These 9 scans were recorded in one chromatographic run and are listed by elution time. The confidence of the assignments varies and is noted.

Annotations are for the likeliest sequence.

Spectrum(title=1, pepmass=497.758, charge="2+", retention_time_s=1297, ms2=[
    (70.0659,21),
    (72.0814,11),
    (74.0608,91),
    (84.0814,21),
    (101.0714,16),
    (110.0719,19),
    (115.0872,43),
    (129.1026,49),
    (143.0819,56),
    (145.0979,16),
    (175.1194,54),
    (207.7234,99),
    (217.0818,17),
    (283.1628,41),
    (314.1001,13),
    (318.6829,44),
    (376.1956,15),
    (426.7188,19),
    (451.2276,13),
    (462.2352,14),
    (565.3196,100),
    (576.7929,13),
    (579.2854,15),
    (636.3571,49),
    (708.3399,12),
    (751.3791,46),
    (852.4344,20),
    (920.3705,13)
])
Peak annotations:
175.1194	y1+
565.3196	y4+
283.1628	y4++
636.3571	y5+
318.6829	y5++
751.3791	y6+
376.1956	y6++
852.4344	y7+
426.7188	y7++
462.2352	y8++
143.0819	b2+
115.0872	a2+
217.0818	internal-TD
70.0659	imm. P
72.0814	imm. V
74.0608	imm. T
110.0719	imm. H
Candidate: AATDAPH(+57.02)VR
Certainty: 0.70

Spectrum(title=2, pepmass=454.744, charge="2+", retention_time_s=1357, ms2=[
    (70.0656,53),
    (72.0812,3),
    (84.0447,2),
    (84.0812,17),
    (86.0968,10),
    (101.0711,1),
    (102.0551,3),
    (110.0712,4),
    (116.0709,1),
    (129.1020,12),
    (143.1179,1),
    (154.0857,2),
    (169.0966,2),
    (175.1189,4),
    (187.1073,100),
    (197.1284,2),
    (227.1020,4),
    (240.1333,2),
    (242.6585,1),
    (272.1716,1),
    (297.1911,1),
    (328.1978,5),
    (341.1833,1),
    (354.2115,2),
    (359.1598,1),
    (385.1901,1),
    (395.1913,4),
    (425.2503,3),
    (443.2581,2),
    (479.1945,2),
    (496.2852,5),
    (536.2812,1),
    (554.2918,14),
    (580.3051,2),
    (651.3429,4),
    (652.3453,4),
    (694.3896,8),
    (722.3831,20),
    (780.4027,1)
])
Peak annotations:
187.1073	y2+
328.1978	b4+
425.2503	b5+
554.2918	b6+
651.3429	b7+
722.3831	b8+
169.0966	b2-NH3+
240.1333	b3-NH3+
536.2812	b6-H2O+
694.3896	a8+
227.1020	internal-PE
395.1913	internal-APEP
70.0656	imm. P
84.0447	imm. E-H2O
84.0812	imm. K-NH3
102.0551	imm. E
Candidate: KGAAPEPAPA
Certainty: 0.99

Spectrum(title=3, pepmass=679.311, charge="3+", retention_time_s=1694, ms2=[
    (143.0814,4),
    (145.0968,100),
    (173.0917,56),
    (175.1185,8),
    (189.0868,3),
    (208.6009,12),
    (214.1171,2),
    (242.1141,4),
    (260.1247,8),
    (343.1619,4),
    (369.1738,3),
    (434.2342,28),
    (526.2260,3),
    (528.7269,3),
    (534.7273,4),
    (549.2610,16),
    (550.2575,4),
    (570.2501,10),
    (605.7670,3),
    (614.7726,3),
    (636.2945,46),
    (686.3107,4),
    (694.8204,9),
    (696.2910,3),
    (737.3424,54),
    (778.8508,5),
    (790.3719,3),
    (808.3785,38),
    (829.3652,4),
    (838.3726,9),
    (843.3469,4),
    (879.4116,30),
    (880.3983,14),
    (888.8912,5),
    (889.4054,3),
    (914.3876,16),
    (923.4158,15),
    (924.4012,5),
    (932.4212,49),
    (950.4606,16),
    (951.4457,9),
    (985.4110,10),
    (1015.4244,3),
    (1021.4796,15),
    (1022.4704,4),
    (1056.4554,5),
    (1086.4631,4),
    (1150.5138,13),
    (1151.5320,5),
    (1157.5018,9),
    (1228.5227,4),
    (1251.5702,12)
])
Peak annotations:
175.1185	y1+
434.2342	y4+
549.2610	y5+
636.2945	y6+
737.3424	y7+
369.1738	y7++
808.3785	y8+
879.4116	y9+
950.4606	y10+
1021.4796	y11+
1150.5138	y12+
1251.5702	y13+
694.8204	y14++
838.3726	y17++
888.8912	y18++
932.4212	y19++
173.0917	b2+
260.1247	b3+
1015.4244	b10+
1086.4631	b11+
1157.5018	b12+
1228.5227	b13+
614.7726	b13++
790.3719	y8-H2O+
686.3107	y14-NH3++
778.8508	y16-H2O++
829.3652	y17-H2O++
880.3983	y18-NH3++
923.4158	y19-H2O++
242.1141	b3-H2O+
343.1619	b4-H2O+
534.7273	b11-H2O++
570.2501	b12-H2O++
605.7670	b13-H2O++
145.0968	a2+
143.0814	internal-AA
189.0868	internal-ST
214.1171	internal-AAA
Candidate: TASTTGEHTEAAAATSDSTAR
Certainty: 0.99

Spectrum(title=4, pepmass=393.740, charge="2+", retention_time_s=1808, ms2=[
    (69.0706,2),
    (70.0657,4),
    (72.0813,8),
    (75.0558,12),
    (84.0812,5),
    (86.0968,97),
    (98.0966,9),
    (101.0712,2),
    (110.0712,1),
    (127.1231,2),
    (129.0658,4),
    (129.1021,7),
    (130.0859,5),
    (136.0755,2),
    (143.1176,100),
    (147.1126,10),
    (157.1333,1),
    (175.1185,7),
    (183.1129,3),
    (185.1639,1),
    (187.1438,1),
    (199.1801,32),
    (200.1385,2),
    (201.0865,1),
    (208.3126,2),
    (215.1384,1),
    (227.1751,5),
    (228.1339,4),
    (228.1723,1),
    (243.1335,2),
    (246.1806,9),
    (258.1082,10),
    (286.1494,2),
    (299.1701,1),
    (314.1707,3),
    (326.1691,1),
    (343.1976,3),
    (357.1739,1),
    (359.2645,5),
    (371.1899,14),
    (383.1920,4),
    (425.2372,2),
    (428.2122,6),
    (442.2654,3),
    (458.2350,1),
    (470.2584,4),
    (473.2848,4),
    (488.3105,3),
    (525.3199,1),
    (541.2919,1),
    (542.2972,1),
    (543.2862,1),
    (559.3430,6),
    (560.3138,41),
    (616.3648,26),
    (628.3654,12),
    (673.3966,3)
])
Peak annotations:
147.1126	y1+
246.1806	y2+
359.2645	y3+
488.3105	y4+
559.3430	y5+
616.3648	y6+
228.1339	b2+
299.1701	b3+
428.2122	b4+
541.2919	b5+
129.1021	y1-H2O+
130.0859	y1-NH3+
228.1723	y2-H2O+
143.1176	a1+
200.1385	a2+
101.0712	internal-GA-CO
129.0658	internal-GA
201.0865	internal-AE
215.1384	internal-EL-CO
243.1335	internal-EL
258.1082	internal-GAE
314.1707	internal-AEL
371.1899	internal-GAEL
72.0813	imm. V
84.0812	imm. K-NH3
86.0968	imm. L/I
Candidate: (+57.02)-IGAELVK
Certainty: 0.75

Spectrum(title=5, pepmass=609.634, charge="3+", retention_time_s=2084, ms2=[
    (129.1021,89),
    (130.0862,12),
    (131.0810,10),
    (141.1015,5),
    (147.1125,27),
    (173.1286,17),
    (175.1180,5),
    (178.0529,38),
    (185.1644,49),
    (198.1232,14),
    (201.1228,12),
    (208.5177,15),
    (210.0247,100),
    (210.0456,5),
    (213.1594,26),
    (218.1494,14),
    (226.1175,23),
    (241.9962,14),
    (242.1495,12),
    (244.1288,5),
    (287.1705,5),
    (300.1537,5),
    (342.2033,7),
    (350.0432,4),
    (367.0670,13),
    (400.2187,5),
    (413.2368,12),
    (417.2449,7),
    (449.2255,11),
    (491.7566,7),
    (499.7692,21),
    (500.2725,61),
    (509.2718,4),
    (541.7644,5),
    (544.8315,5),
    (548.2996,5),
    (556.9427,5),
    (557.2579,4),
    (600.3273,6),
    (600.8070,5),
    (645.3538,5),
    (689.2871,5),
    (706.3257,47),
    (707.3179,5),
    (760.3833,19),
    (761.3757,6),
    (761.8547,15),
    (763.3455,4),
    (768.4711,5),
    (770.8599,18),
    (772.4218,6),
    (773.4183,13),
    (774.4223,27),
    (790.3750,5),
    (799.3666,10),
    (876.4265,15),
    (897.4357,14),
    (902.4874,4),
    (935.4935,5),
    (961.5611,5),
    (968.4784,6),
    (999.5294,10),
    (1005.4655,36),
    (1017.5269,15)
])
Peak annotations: none made
Candidate: unknown

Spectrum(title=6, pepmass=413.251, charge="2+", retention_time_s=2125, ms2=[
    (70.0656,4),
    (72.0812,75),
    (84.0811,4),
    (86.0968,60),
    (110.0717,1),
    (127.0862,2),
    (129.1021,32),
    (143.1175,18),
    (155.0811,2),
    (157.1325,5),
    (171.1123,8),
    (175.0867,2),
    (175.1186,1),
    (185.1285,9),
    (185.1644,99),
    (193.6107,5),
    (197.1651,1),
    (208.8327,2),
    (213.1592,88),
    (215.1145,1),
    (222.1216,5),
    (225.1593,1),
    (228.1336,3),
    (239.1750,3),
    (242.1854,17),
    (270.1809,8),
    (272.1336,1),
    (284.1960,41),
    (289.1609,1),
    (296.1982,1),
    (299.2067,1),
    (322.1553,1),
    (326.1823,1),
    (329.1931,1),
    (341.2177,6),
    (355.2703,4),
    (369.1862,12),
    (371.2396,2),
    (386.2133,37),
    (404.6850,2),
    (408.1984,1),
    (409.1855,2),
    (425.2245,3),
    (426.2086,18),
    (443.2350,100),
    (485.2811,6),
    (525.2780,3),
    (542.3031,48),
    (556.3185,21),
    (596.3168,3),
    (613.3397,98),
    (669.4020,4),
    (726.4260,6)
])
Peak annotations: none made
Candidate: no reliable match

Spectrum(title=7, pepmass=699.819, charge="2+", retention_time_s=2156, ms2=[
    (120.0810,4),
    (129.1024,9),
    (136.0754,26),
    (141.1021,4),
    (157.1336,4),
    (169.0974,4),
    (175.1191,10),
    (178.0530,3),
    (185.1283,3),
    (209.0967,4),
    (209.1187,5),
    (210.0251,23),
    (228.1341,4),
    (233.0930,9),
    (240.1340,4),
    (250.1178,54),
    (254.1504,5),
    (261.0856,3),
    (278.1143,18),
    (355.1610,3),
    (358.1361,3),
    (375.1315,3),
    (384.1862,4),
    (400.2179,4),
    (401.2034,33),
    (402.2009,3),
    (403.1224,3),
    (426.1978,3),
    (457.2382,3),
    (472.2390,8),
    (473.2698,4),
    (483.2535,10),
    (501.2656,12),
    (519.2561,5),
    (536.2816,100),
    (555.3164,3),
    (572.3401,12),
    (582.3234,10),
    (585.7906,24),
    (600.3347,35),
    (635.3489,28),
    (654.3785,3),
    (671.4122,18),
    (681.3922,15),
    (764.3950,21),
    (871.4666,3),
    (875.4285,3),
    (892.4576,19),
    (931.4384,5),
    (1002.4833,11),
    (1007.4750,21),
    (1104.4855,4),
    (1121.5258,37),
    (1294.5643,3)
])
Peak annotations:
175.1191	y1+
536.2816	y4+
635.3489	y5+
764.3950	y6+
892.4576	y7+
1007.4750	y8+
1121.5258	y9+
278.1143	b2+
519.2561	y4-NH3+
875.4285	y7-NH3+
1104.4855	y9-NH3+
261.0856	b2-NH3+
375.1315	b3-NH3+
250.1178	a2+
358.1361	internal-NDQ
136.0754	imm. Y
Candidate: NYNDQEVPYTR
Certainty: 0.99

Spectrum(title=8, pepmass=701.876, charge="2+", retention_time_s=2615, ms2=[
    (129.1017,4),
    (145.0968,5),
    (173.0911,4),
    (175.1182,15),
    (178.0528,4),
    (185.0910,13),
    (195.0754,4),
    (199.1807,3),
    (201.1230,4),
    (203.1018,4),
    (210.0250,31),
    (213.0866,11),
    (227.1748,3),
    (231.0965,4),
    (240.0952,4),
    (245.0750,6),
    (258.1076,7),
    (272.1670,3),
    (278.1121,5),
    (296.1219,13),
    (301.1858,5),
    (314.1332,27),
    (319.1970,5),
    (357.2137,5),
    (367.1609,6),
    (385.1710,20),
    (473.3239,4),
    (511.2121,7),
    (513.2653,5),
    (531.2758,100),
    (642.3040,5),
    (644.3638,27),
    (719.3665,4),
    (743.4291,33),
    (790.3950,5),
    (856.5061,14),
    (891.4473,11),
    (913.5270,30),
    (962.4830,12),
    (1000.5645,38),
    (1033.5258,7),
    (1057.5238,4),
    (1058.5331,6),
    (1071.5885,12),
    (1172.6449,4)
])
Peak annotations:
319.1970	y3+
531.2758	y5+
644.3638	y6+
743.4291	y7+
856.5061	y8+
913.5270	y9+
1000.5645	y10+
1071.5885	y11+
1172.6449	y12+
231.0965	b2+
129.1017	y1-H2O+
201.1230	y2-NH3+
301.1858	y3-H2O+
513.2653	y5-H2O+
213.0866	b2-H2O+
314.1332	b3-H2O+
385.1710	b4-H2O+
642.3040	b7-H2O+
203.1018	a2+
145.0968	internal-TA-CO
173.0911	internal-TA
357.2137	internal-SGLV
Candidate: ETTASGLVIPDTAK
Certainty: 0.99

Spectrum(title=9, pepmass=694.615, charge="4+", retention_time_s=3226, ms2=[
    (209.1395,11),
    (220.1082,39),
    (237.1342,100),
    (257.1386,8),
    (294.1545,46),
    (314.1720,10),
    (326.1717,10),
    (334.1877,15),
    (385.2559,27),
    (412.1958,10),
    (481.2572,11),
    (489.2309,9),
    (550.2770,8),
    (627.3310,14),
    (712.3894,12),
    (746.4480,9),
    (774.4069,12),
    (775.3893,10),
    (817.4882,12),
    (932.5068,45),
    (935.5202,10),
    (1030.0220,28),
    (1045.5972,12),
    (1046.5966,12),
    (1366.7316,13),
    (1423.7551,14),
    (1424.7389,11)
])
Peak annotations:
385.2559	y3+
746.4480	y6+
817.4882	y7+
932.5068	y8+
1045.5972	y9+
1366.7316	y12+
237.1342	b2+
334.1877	b3+
627.3310	b5+
314.1720	b5++
774.4069	b6+
550.2770	b9++
209.1395	a2+
294.1545	internal-VH(+57.02)
326.1717	internal-PLD
489.2309	internal-PLDY
1046.5966	y9+ 13C
Candidate: VHPVH(+57.02)FPLDYFPSHIDATFIPLR
Certainty: 0.50
Not ruled out: VH(+57.02)PVHFPLDYFPSHIDATFIPLR (0.10); (+57.02)-VHPVHFPLDYFPSHIDATFIPLR (0.10)

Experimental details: The sample analysed here came from Amycolatopsis mediterranei S699. Digest: trypsin. Run on Q Exactive.